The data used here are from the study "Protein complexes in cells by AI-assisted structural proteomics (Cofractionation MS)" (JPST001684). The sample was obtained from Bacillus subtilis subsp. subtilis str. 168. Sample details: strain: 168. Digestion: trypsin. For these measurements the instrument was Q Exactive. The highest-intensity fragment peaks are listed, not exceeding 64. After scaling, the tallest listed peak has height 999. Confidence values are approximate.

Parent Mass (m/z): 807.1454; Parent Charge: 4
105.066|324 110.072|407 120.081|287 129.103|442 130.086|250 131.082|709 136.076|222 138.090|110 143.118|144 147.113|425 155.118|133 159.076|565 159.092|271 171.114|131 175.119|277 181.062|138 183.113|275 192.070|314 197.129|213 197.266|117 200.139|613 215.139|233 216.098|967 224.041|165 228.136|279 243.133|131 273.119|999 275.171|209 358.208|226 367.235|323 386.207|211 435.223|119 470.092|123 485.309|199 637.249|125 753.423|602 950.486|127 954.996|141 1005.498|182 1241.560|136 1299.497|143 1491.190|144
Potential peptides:
* SANIEGPYEVHPDNPILTSWHDPGNPLQK (90%)
Modified residues: none
Formula: C144H213N39O46
Share of listed intensity explained: 62%
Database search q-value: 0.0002
From protein: Beta-xylosidase (xynB, P94489)
Species: Bacillus subtilis
Precursor neutral mass: 3224.552 Da
Order taken from the database: S1-A2, E5-W20, H21-D22, P23-N25, P26-L27
Interpreted peaks:
imm. H	110.07
y_1-18	129.10
y_1-17	130.09
a_2	131.08
imm. Y	136.08
y_2(2+)	138.09
y_1	147.11
b_2	159.08
imm. W	159.09
LT-18 internal	197.13
NI-28 internal	200.14
LT internal	215.14
NI internal	228.14
IE internal	243.13
b_3	273.12
y_2	275.17
a_4	358.21
b_4	386.21
y_4	485.31
y_7	753.42
y_9	1005.50